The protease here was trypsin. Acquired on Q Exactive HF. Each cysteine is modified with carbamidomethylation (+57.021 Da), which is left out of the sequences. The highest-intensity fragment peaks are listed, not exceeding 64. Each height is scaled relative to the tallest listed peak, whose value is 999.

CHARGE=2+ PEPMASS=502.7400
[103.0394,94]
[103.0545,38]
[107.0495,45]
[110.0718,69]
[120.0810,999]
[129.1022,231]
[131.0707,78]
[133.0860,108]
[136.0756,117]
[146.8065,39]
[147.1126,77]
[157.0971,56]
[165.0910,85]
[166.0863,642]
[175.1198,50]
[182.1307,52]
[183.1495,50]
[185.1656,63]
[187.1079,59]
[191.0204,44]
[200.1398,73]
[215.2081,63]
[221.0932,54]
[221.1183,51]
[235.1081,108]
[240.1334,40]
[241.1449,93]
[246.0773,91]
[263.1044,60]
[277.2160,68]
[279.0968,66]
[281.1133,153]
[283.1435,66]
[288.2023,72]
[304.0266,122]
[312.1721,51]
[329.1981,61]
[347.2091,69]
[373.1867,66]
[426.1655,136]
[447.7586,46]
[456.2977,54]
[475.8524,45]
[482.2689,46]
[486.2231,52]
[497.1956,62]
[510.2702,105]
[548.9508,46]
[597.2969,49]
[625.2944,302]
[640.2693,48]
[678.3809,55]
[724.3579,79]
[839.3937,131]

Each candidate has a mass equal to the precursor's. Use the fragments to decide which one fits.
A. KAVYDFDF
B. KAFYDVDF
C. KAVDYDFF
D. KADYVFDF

KAFYDVDF, choice B.

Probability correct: 99%
Ion assignments:
ion	m/z
immonium F	120.08
immonium Y	136.08
y1+	166.09
b2-H2O+	182.13
b2+	200.14
y2-H2O+	263.10
internal YD	279.10
y2+	281.11
b3-H2O+	329.20
b3+	347.21
internal FYD	426.17
b4+	510.27
b5+	625.29
y5-H2O+	640.27
b6+	724.36
b7+	839.39